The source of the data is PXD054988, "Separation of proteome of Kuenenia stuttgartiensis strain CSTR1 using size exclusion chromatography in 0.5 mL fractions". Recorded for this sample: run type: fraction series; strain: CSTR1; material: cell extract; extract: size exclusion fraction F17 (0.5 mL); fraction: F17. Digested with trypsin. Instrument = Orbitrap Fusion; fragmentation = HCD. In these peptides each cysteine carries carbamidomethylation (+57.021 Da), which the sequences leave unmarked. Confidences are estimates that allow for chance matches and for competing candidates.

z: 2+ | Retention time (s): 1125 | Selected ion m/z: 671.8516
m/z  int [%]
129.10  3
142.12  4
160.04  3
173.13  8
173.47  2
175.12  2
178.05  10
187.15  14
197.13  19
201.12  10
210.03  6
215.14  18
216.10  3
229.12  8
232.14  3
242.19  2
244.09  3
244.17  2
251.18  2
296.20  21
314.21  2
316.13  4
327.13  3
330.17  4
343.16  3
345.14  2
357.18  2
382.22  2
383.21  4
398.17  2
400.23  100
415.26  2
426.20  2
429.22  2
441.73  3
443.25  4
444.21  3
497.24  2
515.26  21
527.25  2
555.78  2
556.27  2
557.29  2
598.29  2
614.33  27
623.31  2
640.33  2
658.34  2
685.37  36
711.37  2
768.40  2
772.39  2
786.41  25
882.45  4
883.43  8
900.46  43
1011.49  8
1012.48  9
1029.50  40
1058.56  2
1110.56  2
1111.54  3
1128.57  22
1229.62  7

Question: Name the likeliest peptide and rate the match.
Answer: ITVENTAVDPAGR
Reliability: 99%
Also possible: n/a

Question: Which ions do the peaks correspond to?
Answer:
* 400.23 = y4
* 900.46 = y9
* 1029.50 = y10
* 685.37 = y7
* 614.33 = y6
* 786.41 = y8
* 1128.57 = y11
* 296.20 = b3-H2O
* 515.26 = y5
* 197.13 = b2-H2O
* 215.14 = b2
* 187.15 = a2
* 201.12 = int TV
* 1012.48 = y10-NH3
* 229.12 = int VE
* 1011.49 = y10-H2O
* 883.43 = y9-NH3
* 173.13 = int TV-CO
* 1229.62 = y12
* 443.25 = b4
* 882.45 = y9-H2O
* 330.17 = int TVE
* 383.21 = y4-NH3
* 1111.54 = y11-NH3
* 444.21 = int TVEN
* 343.16 = int VEN
* 216.10 = int NT
* 441.73 = y9-H2O^2+
* 327.13 = int ENT-H2O
* 232.14 = y2
* 244.09 = int EN
* 415.26 = a4
* 175.12 = y1
* 555.78 = y11-H2O^2+
* 556.27 = y11-NH3^2+
* 314.21 = b3
* 640.33 = b6-H2O
* 557.29 = b5
* 1110.56 = y11-H2O
* 345.14 = int ENT
* 658.34 = b6
* 711.37 = b7-H2O
* 768.40 = y8-H2O
* 382.22 = y4-H2O

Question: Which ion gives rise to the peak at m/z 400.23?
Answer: The ion y4 accounts for m/z 400.23: the last 4 residues (PAGR), charge 1+.

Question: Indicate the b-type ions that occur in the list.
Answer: b2, b3, b4, b5 and b6.

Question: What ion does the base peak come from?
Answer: The peak at m/z 400.23 comes from y4, that is, the last 4 residues (PAGR), charge 1+.

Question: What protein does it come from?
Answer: Similar to NADH oxidase (kustd1906, Q1PZY3, Kuenenia stuttgartiensis), residues 75 to 87 (shared; other genes: 2).